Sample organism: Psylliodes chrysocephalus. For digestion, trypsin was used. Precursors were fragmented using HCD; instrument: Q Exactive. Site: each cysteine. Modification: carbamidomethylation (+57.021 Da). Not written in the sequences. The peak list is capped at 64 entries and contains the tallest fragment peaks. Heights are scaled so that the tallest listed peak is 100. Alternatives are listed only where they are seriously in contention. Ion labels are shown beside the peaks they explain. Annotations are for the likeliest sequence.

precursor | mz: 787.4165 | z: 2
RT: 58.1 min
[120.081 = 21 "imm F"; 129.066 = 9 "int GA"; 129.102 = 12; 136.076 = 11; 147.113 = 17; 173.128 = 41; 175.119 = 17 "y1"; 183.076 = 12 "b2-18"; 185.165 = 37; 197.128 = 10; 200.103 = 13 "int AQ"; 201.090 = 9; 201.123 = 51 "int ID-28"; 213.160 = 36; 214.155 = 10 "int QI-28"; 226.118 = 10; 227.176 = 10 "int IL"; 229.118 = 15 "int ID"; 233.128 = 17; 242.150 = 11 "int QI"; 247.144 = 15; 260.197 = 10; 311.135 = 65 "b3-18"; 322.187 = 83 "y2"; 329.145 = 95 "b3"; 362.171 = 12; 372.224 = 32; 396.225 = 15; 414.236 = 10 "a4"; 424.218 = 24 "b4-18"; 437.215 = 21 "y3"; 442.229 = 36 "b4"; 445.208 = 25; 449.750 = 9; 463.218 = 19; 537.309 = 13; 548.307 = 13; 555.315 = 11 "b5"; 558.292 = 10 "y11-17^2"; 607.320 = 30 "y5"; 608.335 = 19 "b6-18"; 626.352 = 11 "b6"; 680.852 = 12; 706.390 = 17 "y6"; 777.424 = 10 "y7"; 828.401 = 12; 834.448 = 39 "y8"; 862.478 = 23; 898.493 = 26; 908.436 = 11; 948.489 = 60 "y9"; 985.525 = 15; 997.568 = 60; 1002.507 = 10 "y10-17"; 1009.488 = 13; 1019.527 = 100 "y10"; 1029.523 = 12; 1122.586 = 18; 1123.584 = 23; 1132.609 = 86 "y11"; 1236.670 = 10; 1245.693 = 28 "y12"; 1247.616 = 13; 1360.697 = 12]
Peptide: EAQILANGAVGIDFR
Certainty: strong, 90%
Could also be: -
Modifications: none; Molecular formula: C69H112N20O22; Theoretical neutral mass: 1572.8260 Da; Intensity explained: 60%; Backbone bonds with an ion: 11 of 14; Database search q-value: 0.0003; Organism: Psylliodes chrysocephalus; Measured neutral mass: 1572.818 Da